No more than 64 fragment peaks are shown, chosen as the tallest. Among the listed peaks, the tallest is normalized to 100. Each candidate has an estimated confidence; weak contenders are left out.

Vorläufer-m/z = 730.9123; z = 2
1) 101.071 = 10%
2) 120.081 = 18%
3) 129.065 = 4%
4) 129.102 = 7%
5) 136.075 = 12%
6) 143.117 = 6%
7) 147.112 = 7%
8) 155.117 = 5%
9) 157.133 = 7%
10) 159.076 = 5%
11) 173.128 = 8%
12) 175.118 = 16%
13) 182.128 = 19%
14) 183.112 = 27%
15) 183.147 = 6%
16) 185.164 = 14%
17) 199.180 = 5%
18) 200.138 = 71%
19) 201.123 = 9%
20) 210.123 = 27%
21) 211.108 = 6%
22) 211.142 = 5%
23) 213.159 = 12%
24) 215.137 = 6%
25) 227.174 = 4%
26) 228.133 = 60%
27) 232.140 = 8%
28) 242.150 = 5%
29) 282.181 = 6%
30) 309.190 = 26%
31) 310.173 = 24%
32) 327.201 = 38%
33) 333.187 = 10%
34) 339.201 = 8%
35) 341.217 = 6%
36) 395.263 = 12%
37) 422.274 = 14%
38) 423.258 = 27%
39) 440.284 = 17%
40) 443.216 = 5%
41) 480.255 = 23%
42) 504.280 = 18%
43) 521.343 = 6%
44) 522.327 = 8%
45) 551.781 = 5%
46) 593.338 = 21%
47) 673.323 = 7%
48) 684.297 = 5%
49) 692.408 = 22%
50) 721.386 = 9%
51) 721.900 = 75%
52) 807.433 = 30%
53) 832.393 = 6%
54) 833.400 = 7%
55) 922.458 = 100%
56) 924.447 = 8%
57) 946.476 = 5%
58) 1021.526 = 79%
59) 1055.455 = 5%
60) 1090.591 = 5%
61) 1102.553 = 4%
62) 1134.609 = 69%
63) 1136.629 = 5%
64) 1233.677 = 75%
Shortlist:
- QVVLVDDVIFTGR (strong, 90%)
Modified residues: none
Elemental formula: C66H109N17O20
Error: +4.5 ppm
Intensity explained: 77%
Bonds covered: 11 of 12
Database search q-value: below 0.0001
Neutral mass: 1459.810 Da
Interpreted peaks:
mz,ion
922.46,y8
1021.53,y9
721.90,p-18^2
1233.68,y11
200.14,a2
1134.61,y10
228.13,b2
327.20,b3
807.43,y7
423.26,b4-17
210.12,b2-18
309.19,b3-18
310.17,b3-17
480.26,y4
692.41,y6
593.34,y5
120.08,imm. F
440.28,b4
175.12,y1
422.27,b4-18
185.16,internal VL-28
213.16,internal VL
101.07,a1
333.19,y3
232.14,y2
522.33,b5-17
521.34,b5-18
211.11,b2-17
159.08,internal TG

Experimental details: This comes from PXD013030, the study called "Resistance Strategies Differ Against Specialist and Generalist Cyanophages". Sample details: organism: Synechococcus; treatment: cyanophage infection. Digested with trypsin. Spectra were recorded on Q Exactive using HCD fragmentation.